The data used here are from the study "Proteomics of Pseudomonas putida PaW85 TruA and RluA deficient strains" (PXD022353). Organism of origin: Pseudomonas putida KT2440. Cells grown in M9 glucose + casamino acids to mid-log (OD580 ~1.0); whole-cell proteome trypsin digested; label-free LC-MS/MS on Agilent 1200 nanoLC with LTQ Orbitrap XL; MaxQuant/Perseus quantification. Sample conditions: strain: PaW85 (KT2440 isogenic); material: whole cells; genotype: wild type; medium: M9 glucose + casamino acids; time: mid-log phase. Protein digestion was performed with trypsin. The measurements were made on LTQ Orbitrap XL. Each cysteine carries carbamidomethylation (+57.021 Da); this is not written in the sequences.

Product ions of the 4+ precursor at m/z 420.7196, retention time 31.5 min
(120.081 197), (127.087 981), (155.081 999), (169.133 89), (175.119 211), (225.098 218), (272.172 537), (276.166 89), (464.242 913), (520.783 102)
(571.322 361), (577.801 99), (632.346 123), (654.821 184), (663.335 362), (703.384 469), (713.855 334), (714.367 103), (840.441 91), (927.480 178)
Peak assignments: {"y1 +R": 175.119, "y2 +T": 276.166, "y5 +NNK": 632.346, "y6 +A": 703.384, "y7 +H": 840.441, "y8 +S": 927.480, "y8++": 464.242, "y9++ +I": 520.783, "y10++ +N": 577.801, "y12++ +GN": 663.335, "y13++ +T": 713.855, "b2 +GP": 155.081, "y12-NH3++": 654.821, "a2": 127.087, "internal SH": 225.098}
Matches:
1. GPVTGNNISHANNKTR (0.99)
Mods: none | Formula: C68H114N26O24 | Theoretical neutral mass: 1678.8499 Da | Precursor mass error: -0.4 ppm | Share of listed intensity explained: 81% | Cleavages seen: 11 of 15 | Species: Pseudomonas putida | Precursor neutral mass: 1678.849 Da | Stretches of unproven order: G1-P2, G5-N6, N12-K14